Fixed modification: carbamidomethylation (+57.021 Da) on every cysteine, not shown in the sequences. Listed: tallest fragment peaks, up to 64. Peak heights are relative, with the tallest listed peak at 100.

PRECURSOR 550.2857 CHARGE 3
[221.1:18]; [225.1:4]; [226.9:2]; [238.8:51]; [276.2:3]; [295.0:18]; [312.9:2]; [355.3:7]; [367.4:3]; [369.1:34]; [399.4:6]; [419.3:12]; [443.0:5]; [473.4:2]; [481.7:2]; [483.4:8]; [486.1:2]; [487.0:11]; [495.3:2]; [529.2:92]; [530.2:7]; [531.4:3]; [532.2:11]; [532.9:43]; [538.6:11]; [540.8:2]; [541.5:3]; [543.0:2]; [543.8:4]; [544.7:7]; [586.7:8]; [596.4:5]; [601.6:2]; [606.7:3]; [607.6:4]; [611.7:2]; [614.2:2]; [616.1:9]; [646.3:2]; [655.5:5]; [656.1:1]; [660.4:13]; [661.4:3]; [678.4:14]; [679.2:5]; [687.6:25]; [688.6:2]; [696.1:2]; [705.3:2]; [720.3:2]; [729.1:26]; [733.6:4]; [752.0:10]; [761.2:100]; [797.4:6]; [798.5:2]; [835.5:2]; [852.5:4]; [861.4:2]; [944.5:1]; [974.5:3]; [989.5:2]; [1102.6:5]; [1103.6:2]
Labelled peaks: 419.3: y3; 660.4: y5; 797.4: y6; 399.4: y6 2+; 944.5: y7; 586.7: y9 2+; 687.6: y10 2+; 761.2: y11 2+; 276.2: b2; 705.3: b5; 852.5: b6; 989.5: b7; 1102.6: b8; 616.1: b9 2+; 729.1: b11-H2O 2+; 529.2: y8 2+ or y4-H2O; 661.4: y5 M+1; 798.5: y6 M+1; 1103.6: b8 M+1
ID: KFW[Oxidation]NIFHLQPM[Oxidation]R
Certainty: very weak
Lower-ranked matches: KFW[Oxidation]NLFHLQPM[Oxidation]R, very weak; KFW[Oxidation]NIFHLQP[Oxidation]MR, very weak

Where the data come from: The origin of the sample is Arabidopsis thaliana. Experimental condition: material: recombinant phototropin2 protein; genotype: wild type Phot2. Protein digestion was performed with trypsin. Instrument used: LTQ Orbitrap. Fragmentation used: CID. Fragment m/z values are accurate only to about 0.5.